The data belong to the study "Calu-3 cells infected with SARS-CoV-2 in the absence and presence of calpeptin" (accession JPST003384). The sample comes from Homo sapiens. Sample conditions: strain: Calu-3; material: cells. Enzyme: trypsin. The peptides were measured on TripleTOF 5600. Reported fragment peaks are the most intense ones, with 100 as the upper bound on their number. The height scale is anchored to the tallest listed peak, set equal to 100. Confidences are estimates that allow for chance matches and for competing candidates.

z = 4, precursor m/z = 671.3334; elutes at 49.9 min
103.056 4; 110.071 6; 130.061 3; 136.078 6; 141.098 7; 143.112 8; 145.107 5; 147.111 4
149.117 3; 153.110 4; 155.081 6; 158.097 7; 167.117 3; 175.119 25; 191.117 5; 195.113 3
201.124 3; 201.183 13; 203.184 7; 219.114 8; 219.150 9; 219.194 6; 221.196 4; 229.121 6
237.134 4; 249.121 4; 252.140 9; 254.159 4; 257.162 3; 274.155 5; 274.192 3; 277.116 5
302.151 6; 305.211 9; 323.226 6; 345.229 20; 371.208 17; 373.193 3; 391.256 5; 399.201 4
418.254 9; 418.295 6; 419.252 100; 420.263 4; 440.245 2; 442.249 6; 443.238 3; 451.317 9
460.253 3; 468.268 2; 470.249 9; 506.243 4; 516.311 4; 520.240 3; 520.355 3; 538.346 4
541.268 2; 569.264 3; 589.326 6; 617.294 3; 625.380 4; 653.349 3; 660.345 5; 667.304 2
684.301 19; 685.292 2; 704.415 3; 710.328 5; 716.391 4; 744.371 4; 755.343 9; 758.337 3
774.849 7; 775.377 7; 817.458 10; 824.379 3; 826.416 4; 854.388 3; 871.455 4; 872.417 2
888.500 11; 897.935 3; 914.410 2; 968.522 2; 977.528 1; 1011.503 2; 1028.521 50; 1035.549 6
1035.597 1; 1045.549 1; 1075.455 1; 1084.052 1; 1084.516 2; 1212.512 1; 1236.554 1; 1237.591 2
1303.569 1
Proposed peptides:
1. [+304.2054]-NPPGFAFVEFEDPRDAEDAVR, 99%
Molecular formula: C113[13C]7H176N31[15N]O38
Calculated mass: 2681.3028 Da
Error: +0.6 ppm
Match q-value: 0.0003
Protein match: Serine/arginine-rich splicing factor 7 (SRSF7, Q16629)
Position in protein: 45-65
Organism: Homo sapiens
Fragment ions: 155.081 -> int(PG) | 167.117 -> int(PP-CO) | 175.119 -> y1 | 191.117 -> int(FA-CO) | 195.113 -> int(PP) | 201.124 -> int(VE-CO) | 219.114 -> int(FA) | 229.121 -> int(VE) | 257.162 -> y2-NH3 | 274.192 -> y2 | 302.151 -> int(PGF) | 305.211 -> intact tag | 345.229 -> y3 | 391.256 -> a1 | 399.201 -> int(PPGF) | 419.252 -> b1 | 442.249 -> y4-H2O | 460.253 -> y4 | 506.243 -> y9-NH3++ | 516.311 -> b2 | 653.349 -> b4-NH3 | 684.301 -> int(PRDAED) | 710.328 -> y12++ | 758.337 -> y7-NH3 | 774.849 -> y13++ | 817.458 -> b5 | 824.379 -> y14++ | 871.455 -> b6-NH3 | 888.500 -> b6 | 897.935 -> y15++ | 1011.503 -> y9-NH3 | 1028.521 -> y9 | 1035.549 -> b7